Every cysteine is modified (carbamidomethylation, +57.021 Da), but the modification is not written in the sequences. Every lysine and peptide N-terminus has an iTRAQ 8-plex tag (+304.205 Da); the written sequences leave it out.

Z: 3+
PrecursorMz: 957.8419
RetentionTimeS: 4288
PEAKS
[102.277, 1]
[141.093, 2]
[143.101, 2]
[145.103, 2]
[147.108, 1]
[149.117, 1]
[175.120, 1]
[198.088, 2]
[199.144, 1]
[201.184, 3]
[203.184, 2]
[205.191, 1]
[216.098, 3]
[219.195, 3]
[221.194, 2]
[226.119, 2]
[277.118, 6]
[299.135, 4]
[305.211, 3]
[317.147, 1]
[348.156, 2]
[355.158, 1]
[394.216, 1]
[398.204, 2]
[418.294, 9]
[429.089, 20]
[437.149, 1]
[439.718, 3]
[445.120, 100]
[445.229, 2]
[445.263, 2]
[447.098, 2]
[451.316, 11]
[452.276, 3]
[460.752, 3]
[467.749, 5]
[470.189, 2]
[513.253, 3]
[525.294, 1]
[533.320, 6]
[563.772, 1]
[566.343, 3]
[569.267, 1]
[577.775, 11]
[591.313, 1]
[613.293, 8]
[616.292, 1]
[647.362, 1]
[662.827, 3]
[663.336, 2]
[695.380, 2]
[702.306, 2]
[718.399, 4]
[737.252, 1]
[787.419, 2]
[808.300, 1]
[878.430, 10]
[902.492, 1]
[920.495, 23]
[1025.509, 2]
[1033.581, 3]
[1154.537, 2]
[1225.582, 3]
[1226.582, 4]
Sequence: IN(+0.98)NACFEAVVVTNTIPQEDK
Certainty: 95%
Lower-ranked matches: n/a
PTMs: deamidation on N2
Formula: C111[13C]14H203N31[15N]2O41S
Calculated mass: 2870.4945 Da
Share of listed intensity explained: 32%
Precursor neutral mass: 2870.504 Da
Peaks accounted for: y(5) 920.495; y(1) 451.316; b(5) 878.430; b(1) 418.294; b(2) 533.320; b(4) 718.399; b(8) isotope 1226.582; int(TNT-H2O) 299.135; y(5)^2+ 460.752; intact tag 305.211; b(8) 1225.582; y(2) 566.343; y(6) 1033.581; b(6) 1025.509; y(3) 695.380; int(PQED) 470.189; b(7) 1154.537; int(FEA) 348.156; int(TNT) 317.147; int(PQE) 355.158; b(3) 647.362; int(CFE) 437.149; y(5)-H2O 902.492

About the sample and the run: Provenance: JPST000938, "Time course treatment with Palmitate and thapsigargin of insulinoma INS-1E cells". The sample was sourced from Rattus rattus. Recorded for this sample: material: INS-1E insulinoma cells; strain: INS-1E. The protease here was trypsin. Mass spectrometer: LTQ Orbitrap Velos. Fragmentation method: HCD.